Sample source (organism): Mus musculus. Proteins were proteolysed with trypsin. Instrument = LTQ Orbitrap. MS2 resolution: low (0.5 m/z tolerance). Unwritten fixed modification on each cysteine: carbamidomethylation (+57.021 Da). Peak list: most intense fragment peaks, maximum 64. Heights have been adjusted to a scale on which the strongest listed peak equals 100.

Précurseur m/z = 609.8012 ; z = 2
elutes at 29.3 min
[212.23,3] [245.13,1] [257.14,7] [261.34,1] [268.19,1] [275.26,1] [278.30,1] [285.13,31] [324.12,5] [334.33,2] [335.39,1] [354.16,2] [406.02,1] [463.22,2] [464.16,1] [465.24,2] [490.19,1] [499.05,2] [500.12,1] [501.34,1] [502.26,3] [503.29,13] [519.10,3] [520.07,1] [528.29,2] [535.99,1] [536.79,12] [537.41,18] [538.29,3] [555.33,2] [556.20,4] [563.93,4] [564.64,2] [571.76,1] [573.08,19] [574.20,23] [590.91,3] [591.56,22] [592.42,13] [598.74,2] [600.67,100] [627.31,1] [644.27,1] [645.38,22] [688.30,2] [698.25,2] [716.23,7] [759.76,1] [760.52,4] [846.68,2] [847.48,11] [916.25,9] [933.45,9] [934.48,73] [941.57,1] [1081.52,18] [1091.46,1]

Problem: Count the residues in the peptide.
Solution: 11 residues long.

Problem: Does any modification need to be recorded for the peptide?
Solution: Yes. What should be reported: a heavy SILAC label on R11.

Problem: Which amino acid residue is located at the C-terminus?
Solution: R (arginine).

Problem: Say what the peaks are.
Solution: y4 503.29, y6 +AA 645.38, y7 +D 760.52, y8 +S 847.48, y9 +S 934.48, y10 +F 1081.52, b2 +HF 285.13, b5 +SSD 574.20, b7 +AA 716.23, b3-H2O 354.16, b5-H2O 556.20, b7-H2O 698.25, a2 257.14, parent-H2O²⁺ 600.67

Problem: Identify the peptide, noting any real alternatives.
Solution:
* HFSSDAAPQPR[+6.0201] (high)

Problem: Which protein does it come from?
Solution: E3 ubiquitin-protein ligase UBR4 (Ubr4, A2AN08), residues 921 to 931.

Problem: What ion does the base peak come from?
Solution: The peak at m/z 600.67 is assigned to parent-H2O²⁺, which represents the whole peptide after loss of water.